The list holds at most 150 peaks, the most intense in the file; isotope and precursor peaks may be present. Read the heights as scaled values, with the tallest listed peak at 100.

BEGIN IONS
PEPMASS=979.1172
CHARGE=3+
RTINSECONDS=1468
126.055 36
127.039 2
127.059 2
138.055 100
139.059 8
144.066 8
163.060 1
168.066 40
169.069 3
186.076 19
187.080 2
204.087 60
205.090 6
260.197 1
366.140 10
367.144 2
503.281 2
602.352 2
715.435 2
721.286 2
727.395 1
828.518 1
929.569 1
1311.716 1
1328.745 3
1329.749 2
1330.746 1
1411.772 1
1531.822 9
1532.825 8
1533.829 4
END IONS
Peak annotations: 260.197 [y2]; 503.281 [y4]; 602.352 [y5]; 715.435 [y6]; 929.569 [y8]; 138.055 [HexNAc fragment]; 144.066 [HexNAc fragment]; 168.066 [HexNAc-2H2O]; 186.076 [HexNAc-H2O]; 204.087 [HexNAc]; 366.140 [HexHexNAc]; 1328.745 [Y0]; 1531.822 [Y1]; 139.059 [HexNAc fragment+i]; 169.069 [HexNAc-2H2O+i]; 187.080 [HexNAc-H2O+i]; 205.090 [HexNAc+i]; 367.144 [HexHexNAc+i]; 1329.749 [Y0+i]; 1330.746 [Y0+2i]; 1532.825 [Y1+i]; 1533.829 [Y1+2i]
Assignment: GVNETLLVNELK plus an N-glycan near 1607 Da; its composition is open (prob. 90%)
Neutral mass: 2934.330 Da

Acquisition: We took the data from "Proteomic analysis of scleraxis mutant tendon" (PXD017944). The sample was taken from Mus musculus. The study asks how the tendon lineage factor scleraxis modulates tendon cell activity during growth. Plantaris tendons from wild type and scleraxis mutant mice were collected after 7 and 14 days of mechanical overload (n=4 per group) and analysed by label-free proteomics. Sample details: material: plantaris tendon; genotype: scleraxis mutant; treatment: mechanical overload; time: 7 days overload; extract: 4 M guanidine-HCl soluble fraction. Digestion was done with trypsin. Source instrument: Q Exactive.